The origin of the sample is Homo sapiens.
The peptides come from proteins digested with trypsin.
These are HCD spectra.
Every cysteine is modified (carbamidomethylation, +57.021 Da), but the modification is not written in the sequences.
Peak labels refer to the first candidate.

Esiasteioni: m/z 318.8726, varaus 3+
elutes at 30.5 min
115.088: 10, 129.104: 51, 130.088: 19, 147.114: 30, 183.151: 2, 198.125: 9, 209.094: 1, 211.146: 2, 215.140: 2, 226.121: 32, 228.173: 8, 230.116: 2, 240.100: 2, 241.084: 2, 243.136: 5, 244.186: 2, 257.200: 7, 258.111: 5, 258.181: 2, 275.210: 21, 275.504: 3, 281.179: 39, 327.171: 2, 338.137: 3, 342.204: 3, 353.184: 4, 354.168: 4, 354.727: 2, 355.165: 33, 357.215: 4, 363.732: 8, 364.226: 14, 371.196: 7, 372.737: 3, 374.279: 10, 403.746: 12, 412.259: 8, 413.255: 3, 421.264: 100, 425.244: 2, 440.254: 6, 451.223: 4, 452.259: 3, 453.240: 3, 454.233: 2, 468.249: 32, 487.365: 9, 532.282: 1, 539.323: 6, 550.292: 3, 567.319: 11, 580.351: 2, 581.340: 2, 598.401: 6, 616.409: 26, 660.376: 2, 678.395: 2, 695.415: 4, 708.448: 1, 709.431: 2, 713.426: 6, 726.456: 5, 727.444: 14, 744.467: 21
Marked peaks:
y1+ +K 147.114
y2+ +K 275.210
y3+ +V 374.279
y4+ +I 487.365
y4++ 244.186
y5+ +E 616.409
y6+ +Q 744.467
y6++ 372.737
y7++ +P 421.264
y7+++ 281.179
b2+ +IP 211.146
b4+ +QE 468.249
b5+ +I 581.340
y1-H2O+ 129.104
y1-NH3+ 130.088
y2-H2O+ 257.200
y2-NH3+ 258.181
y5-H2O+ 598.401
y6-H2O+ 726.456
y6-NH3+ 727.444
y6-H2O++ 363.732
y6-NH3++ 364.226
y7-H2O++ 412.259
b4-NH3+ 451.223
a2+ 183.151
a4+ 440.254
PQ-CO internal 198.125
EI-CO internal 215.140
PQ internal 226.121
VK internal 228.173
QE-CO internal 230.116
QE-H2O internal 240.100
EI internal 243.136
QE internal 258.111
EIV internal 342.204
QEI-H2O internal 353.184
PQE internal 355.165
QEI internal 371.196
PQEIV internal 567.319
PQEIVK internal 695.415
Sequence: IPQEIVKK
Confidence in the match: low, 50%
Also possible: IPQELVKK, low, 50%
Neutral mass: 953.596 Da